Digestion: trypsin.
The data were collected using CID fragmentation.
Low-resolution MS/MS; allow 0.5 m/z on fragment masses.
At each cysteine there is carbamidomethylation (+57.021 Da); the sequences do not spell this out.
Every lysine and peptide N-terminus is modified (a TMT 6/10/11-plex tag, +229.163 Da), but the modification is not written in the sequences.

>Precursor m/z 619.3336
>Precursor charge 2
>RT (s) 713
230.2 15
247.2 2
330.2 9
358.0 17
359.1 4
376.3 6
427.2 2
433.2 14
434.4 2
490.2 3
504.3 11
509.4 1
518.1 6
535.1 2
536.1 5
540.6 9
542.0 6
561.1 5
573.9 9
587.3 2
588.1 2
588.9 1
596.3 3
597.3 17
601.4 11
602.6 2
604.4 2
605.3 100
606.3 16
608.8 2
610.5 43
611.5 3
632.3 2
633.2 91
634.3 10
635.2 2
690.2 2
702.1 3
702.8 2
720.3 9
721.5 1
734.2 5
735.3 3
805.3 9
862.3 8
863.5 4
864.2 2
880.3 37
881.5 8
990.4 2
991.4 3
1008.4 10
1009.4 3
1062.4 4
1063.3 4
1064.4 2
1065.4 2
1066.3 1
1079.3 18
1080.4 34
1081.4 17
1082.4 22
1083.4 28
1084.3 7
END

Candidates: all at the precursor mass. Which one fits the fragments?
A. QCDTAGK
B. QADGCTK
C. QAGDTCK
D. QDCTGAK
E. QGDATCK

Answer: A
Series b and y, matched ions: 12 for A, 5 for B, 7 for C, 8 for D and 7 for E.

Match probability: 0.99
Annotation: y1 376.3; y2 433.2; y3 504.3; y4 605.3; y5 720.3; y6 880.3; b1 358.0; b2 518.1; b3 633.2; b4 734.2; b5 805.3; y4-H2O 587.3; a1 330.2; a2 490.2; prec-H2O++ 610.5; b1 isotope 359.1; y4 isotope 606.3; b3 isotope 634.3; b4 isotope 735.3; y6 isotope 881.5